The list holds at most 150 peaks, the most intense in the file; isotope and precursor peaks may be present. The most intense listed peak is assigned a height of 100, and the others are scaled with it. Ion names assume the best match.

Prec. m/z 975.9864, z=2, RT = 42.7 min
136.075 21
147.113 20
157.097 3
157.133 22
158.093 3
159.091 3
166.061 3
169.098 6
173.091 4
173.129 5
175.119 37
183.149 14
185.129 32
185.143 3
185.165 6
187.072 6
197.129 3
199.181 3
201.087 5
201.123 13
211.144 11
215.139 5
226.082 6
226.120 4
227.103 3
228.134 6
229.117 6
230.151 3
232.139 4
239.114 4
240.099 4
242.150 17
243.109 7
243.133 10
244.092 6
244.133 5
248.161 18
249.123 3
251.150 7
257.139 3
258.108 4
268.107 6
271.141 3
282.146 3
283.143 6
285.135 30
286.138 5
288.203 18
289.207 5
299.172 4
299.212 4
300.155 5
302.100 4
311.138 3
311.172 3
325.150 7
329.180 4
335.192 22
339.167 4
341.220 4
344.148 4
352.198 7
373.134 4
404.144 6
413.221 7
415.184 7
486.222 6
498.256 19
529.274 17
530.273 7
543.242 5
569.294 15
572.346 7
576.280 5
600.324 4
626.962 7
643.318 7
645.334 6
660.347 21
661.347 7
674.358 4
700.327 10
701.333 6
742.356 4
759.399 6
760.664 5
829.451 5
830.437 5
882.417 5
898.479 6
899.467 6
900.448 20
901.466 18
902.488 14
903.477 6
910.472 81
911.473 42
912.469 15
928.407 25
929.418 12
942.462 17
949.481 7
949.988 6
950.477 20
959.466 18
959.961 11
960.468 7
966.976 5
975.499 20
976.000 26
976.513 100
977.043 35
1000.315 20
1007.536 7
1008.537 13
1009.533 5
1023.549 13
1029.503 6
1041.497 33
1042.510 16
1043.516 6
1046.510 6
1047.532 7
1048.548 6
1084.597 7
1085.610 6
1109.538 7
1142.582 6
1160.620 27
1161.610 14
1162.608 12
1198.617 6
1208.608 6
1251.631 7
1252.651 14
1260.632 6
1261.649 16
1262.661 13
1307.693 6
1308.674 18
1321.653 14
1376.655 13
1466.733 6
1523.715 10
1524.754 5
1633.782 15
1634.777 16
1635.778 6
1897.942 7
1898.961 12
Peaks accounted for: y1 +K = 147.113, y2 +T = 248.161, y3 +S = 335.192, y4 +Y = 498.256, y5 +A = 569.294, y6 +M = 700.327, y8 +PI = 910.472, y9 +I = 1023.549, y10 +H = 1160.620, y11 +T = 1261.649, b2 +AL = 185.129, b3 +D = 300.155, b4 +D = 415.184, b5 +A = 486.222, b6 +G = 543.242, b9 +FTH = 928.407, b10 +I = 1041.497, b12 +PI = 1251.631, y2-H2O = 230.151, y15-H2O = 1633.782, b3-H2O = 282.146, a2 = 157.133, precursor-H2O^2 = 966.976, internal DAG = 244.092, internal DDA = 302.100, internal LDD = 344.148, internal THI = 352.198, internal PIMA = 413.221, imm. Y = 136.075, y6 isotope = 701.333, y8 isotope = 911.473, y8 2nd isotope = 912.469, b9 isotope = 929.418, b10 isotope = 1042.510, b10 2nd isotope = 1043.516, y11 isotope = 1262.661, y15-H2O isotope = 1634.777, y15-H2O 2nd isotope = 1635.778
Plausible peptides:
#1 ALDDAGFTHIPIMAYSTK (prob. 99%)
Monoisotopic mass: 1949.9557 Da | Precursor error: +1.3 ppm | Bonds covered: 15 of 17 | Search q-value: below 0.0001

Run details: The digestion used trypsin. The spectra were recorded on Q Exactive.